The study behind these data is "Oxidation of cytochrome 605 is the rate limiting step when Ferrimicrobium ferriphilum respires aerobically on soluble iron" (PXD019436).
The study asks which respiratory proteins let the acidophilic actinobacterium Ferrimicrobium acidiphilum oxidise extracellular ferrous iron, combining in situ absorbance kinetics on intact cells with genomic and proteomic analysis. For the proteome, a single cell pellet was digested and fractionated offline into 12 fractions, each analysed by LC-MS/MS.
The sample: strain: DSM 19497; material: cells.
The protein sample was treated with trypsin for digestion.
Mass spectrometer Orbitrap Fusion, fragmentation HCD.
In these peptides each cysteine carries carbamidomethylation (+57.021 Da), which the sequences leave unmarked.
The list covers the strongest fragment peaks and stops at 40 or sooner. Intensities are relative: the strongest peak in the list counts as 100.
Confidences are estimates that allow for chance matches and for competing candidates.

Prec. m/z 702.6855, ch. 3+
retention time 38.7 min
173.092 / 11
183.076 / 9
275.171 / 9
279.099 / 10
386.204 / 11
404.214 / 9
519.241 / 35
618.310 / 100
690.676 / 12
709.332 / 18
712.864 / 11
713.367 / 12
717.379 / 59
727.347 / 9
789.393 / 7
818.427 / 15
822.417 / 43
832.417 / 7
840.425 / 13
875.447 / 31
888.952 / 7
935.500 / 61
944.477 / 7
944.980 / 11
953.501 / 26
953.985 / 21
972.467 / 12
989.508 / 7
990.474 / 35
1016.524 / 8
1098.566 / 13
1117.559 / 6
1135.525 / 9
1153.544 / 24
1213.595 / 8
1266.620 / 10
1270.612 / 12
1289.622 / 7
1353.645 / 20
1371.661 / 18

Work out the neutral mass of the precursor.
Multiplying (m/z − 1.00728) by 3 gives a neutral mass of 2105.035 Da.

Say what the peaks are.
275.171 y2 +QK, 404.214 y3 +E, 519.241 y4 +D, 618.310 y5 +V, 717.379 y6 +V, 818.427 y7 +T, 875.447 y8 +G, 990.474 y9 +D, 1153.544 y10 +Y, 1266.620 y11 +L, 832.417 y14²⁺ +FHI, 888.952 y15²⁺ +L, 727.347 b6, 840.425 b7 +I, 953.501 b8 +L, 386.204 y3-H2O, 972.467 y9-H2O, 1135.525 y10-H2O, 944.477 y16-H2O²⁺, 944.980 y16-NH3²⁺, 183.076 b2-H2O, 709.332 b6-H2O, 822.417 b7-H2O, 935.500 b8-H2O, 1098.566 b9-H2O, 1213.595 b10-H2O, 1270.612 b11-H2O, 1371.661 b12-H2O, 173.092 a2, 279.099 internal-YD

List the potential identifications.
EAQ[Deamidated]LFHILYDGTVVDEQK
Est. probability: 0.98
Not ruled out: none close

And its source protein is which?
Proteasome subunit alpha 2 (prcA2, A0A0D8FY35), residues 133 to 150.

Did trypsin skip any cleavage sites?
None present.

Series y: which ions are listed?
y2, y3, y4, y5, y6, y7, y8, y9, y10, y11, y14 and y15.